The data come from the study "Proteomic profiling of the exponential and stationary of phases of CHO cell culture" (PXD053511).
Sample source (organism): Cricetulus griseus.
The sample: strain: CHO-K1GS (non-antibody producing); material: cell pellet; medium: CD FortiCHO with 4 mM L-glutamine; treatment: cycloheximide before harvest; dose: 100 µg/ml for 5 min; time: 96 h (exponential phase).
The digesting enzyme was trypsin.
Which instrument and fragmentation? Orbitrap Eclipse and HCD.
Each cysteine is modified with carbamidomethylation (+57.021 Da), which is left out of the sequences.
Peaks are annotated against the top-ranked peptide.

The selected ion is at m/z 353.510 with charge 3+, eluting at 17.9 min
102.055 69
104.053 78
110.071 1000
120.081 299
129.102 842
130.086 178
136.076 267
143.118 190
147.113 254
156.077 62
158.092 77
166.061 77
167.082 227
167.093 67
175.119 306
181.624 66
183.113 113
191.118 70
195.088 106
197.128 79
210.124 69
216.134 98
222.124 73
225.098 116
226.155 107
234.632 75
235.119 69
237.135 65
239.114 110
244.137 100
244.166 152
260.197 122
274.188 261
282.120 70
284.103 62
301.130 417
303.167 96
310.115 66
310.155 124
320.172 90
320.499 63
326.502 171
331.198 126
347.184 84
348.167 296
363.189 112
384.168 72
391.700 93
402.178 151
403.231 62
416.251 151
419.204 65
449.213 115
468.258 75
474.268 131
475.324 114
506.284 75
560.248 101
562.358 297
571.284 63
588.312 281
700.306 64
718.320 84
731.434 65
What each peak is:
147.113	y1 +K
244.166	y2 +P
331.198	y3 +S
468.258	y4 +H
234.632	y4^2
129.102	y1-H2O
130.086	y1-NH3
226.155	y2-H2O
391.700	y7-NH3^2
104.053	imm. M
110.071	imm. H
Call: QMM[Oxidation]AIHSPK
Assignment confidence: 0.80
Alternative assignments: QM[Oxidation]MAIHSPK 0.15
Same sequence; the site is what is uncertain.
Measured neutral mass: 1057.508 Da